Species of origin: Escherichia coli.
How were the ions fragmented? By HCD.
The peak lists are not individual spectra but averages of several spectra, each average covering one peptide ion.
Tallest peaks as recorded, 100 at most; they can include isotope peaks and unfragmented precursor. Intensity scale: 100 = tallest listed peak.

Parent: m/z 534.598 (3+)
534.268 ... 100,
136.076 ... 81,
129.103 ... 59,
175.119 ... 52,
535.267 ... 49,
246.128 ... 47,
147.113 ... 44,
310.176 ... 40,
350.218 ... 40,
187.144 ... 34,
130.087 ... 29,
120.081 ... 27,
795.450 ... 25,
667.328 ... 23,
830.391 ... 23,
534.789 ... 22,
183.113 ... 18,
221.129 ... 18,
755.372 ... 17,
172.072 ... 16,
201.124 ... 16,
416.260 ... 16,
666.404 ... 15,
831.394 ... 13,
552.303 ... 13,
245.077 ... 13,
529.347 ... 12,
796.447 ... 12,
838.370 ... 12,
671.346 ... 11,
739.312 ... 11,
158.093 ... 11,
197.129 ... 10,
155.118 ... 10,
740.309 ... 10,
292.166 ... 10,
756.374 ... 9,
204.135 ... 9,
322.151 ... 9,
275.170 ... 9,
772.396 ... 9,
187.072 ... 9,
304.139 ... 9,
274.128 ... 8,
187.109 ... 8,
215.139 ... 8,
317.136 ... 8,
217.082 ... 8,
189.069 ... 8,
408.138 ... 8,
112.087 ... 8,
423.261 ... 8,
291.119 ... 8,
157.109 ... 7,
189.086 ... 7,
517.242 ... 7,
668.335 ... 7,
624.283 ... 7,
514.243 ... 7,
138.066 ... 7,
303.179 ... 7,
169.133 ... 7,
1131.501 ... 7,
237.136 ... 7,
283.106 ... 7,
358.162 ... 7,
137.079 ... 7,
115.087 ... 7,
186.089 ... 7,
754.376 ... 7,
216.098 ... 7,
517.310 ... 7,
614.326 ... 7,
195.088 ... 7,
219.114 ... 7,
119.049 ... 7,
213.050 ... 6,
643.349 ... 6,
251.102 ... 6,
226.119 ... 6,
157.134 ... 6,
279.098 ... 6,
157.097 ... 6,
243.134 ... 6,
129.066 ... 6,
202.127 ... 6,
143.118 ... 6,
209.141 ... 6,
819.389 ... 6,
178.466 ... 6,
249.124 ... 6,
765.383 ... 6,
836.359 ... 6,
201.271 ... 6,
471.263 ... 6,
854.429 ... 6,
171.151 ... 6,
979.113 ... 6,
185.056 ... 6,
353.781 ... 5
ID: TLRENGTYN(+0.98)EIYK, probability 99%
PTMs: deamidation on N9 | Formula: C70H108N18O25 | Share of listed intensity explained: 35%
Interpreted peaks:
112.09,Imm-R-NH3
129.10,y1-H2O
130.09,y1-NH3
136.08,Imm-Y
137.08,Imm-Y 13C
147.11,y1
187.14,a2
197.13,b2-H2O
215.14,b2
292.17,y2-H2O
310.18,y2
358.16,internal N(+0.98)EI
408.14,internal YN(+0.98)E
423.26,y3
552.30,y4
614.33,b5
643.35,a6
667.33,y5
668.34,y5 13C
671.35,b6
755.37,b7-NH3
756.37,b7-NH3 13C
772.40,b7
830.39,y6
831.39,y6 13C